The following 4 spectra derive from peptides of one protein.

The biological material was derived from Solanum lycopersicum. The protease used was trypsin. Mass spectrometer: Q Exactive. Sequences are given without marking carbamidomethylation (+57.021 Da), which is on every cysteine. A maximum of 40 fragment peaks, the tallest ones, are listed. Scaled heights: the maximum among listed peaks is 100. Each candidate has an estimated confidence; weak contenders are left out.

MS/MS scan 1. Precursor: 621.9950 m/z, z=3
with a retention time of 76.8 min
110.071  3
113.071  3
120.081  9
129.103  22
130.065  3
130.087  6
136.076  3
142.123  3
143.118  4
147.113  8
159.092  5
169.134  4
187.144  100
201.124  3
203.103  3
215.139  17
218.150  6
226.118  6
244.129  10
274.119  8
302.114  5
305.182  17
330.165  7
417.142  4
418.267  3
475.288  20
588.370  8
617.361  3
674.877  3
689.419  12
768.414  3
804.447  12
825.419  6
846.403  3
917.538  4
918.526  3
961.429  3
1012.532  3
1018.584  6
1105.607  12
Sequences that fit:
* TLDWDKSTLDTLGISAK	99%
Fragment matches:
129.103  y1-H2O
130.087  y1-NH3
147.113  y1
159.092  immonium W
187.144  a2
201.124  y2-NH3
215.139  b2
218.150  y2
244.129  internal DK
274.119  internal DW-CO
302.114  internal DW
305.182  y3
330.165  b3
417.142  internal DWD
418.267  y4
475.288  y5
588.370  y6
617.361  y12++
674.877  y13++
689.419  y7
804.447  y8
825.419  y15++
846.403  b7
917.538  y9
1018.584  y10
1105.607  y11

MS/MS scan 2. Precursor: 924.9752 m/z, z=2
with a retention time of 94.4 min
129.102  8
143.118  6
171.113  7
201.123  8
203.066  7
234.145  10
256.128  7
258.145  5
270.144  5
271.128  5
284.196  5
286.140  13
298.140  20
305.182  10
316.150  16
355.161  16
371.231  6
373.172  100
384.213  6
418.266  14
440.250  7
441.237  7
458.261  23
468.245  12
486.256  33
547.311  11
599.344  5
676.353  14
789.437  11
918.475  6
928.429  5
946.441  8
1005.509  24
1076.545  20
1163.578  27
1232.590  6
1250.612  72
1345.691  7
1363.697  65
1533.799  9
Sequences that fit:
* DSLGIISSASEIEELASK	99%
Fragment matches:
129.102  y1-H2O
143.118  internal LG-CO
171.113  internal LG
201.123  internal SL
203.066  b2
234.145  y2
258.145  internal SLG
284.196  internal LGI
298.140  b3-H2O
305.182  y3
316.150  b3
355.161  b4-H2O
371.231  internal SLGI
373.172  b4
418.266  y4
458.261  a5
468.245  b5-H2O
486.256  b5
547.311  y5
599.344  b6
676.353  y6
789.437  y7
918.475  y8
1005.509  y9
1076.545  y10
1163.578  y11
1232.590  y12-H2O
1250.612  y12
1345.691  y13-H2O
1363.697  y13
1533.799  y15

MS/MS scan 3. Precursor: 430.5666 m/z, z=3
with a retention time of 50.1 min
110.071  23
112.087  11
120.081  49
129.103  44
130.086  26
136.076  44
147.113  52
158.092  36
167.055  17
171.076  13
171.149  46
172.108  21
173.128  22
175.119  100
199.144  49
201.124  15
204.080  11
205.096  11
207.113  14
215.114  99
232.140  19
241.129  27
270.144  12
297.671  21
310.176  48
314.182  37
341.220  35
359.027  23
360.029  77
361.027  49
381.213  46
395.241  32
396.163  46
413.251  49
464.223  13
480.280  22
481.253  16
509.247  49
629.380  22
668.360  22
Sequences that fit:
* SNHGLLSTVAYK	99%
Fragment matches:
110.071  immonium H
129.103  y1-H2O
130.086  y1-NH3
136.076  immonium Y
147.113  y1
310.176  y2
381.213  y3
396.163  b4
480.280  y4
481.253  a5
509.247  b5
668.360  y6

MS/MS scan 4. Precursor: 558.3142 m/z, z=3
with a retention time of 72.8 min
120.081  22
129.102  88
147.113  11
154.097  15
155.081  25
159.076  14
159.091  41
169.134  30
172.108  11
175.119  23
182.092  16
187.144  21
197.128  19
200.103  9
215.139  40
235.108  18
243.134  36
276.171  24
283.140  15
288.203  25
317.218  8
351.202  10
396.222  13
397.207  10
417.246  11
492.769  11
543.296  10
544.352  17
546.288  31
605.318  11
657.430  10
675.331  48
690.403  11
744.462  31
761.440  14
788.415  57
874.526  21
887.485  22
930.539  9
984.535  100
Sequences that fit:
* QATIFKPVLEEELR	99%
Fragment matches:
120.081  immonium F
169.134  internal PV-CO
172.108  a2
175.119  y1
182.092  b2-H2O
187.144  internal TI-CO
197.128  internal PV
200.103  b2
215.139  internal TI
243.134  internal LE
276.171  internal FK
283.140  b3-H2O
288.203  y2
396.222  b4-H2O
397.207  b4-NH3
417.246  y3
492.769  y8++
543.296  b5-H2O
546.288  y4
675.331  y5
788.415  y6
887.485  y7
984.535  y8
Further peaks fit a co-eluting peptide: GEWSIVQGLK [z=2] - y1 147.113, y3 317.218, y6 657.430, y7 744.462, y8 930.539

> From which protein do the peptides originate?
glycerol kinase (LOC101259139, A0A3Q7FRX8).

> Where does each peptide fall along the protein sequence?
TLDWDKSTLDTLGISAK (207-223), SNHGLLSTVAYK (291-302), DSLGIISSASEIEELASK (329-346), QATIFKPVLEEELR (487-500).

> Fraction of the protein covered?
61 of 522 amino acid residues (12%).